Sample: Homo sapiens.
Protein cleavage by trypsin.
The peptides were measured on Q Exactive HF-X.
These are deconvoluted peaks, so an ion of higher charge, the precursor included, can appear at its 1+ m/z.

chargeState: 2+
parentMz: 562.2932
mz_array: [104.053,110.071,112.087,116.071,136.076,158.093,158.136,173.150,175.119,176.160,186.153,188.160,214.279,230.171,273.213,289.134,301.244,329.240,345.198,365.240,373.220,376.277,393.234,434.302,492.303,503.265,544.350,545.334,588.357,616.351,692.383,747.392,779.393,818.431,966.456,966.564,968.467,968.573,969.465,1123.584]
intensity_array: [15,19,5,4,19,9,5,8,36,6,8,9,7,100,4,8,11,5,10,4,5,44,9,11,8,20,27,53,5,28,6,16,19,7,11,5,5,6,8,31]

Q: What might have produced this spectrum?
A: (+229.16)-DASLMAMR
Estimated confidence: 0.99

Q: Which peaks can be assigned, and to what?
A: {"230.171": "tag ion", "175.119": "y1", "1123.584": "precursor", "616.351": "b4", "503.265": "b3", "779.393": "y7", "747.392": "b5", "104.053": "imm. M", "345.198": "b1", "158.093": "y1-NH3", "289.134": "y2-NH3", "818.431": "b6", "588.357": "a4", "112.087": "imm. R-NH3"}

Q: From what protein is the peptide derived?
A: Katanin p60 ATPase-containing subunit A-like 1 (KATNAL1, Q9BW62), residues 426 to 433; it is shared, with other genes numbering 1.

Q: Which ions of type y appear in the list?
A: y1 and y7.

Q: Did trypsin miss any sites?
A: Count: 0.